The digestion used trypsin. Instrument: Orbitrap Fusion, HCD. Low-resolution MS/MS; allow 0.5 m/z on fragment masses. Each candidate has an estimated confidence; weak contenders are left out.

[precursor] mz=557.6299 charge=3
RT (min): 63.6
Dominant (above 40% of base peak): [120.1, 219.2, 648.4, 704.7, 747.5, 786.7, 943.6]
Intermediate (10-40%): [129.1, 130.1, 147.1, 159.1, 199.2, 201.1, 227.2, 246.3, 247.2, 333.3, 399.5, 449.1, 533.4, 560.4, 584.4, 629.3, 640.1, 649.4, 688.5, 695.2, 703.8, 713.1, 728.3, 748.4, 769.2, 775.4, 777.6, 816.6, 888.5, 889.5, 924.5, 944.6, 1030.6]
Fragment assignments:
imm F: 120.1
y1-H2O: 129.1
y1: 147.1
a2: 219.2
y2: 246.3
b2: 247.2
y3: 333.3
y5: 533.4
y11^2+: 584.4
y12-H2O^2+: 640.1
y6: 648.4
y6 isotope: 649.4
y13^2+: 713.1
b6: 728.3
y7: 747.5
y7 isotope: 748.4
y14-H2O^2+: 777.6
y14^2+: 786.7
b8: 924.5
y9: 943.6
y9 isotope: 944.6
y10: 1030.6
Proposed peptide: VFQT[+27.9949]HSPVVDSISVK - 75% or VFQTHS[+27.9949]PVVDSISVK - 10%
Positional isomers that this scan does not fully resolve.
Precursor neutral mass: 1669.868 Da